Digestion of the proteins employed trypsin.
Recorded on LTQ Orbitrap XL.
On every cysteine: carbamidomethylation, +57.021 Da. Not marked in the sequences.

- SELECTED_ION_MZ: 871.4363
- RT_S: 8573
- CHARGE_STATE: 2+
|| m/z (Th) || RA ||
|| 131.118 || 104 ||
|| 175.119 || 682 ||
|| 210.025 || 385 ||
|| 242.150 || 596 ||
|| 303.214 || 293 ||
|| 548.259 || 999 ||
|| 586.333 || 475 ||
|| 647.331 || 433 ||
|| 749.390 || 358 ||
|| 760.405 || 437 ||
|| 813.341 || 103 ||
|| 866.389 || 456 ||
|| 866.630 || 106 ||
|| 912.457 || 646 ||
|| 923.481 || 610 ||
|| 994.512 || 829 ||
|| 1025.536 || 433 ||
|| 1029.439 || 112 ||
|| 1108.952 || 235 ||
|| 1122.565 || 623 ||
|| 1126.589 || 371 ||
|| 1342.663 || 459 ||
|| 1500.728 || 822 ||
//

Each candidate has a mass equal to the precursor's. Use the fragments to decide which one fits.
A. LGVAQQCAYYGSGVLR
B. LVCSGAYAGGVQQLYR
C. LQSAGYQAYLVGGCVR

Option C.

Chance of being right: 0.99
Peak annotations: y1 = 175.119, b2 = 242.150, y5 = 548.259, y6 = 647.331, y7 = 760.405, y8 = 923.481, y9 = 994.512, y10 = 1122.565, y12 = 1342.663, y14 = 1500.728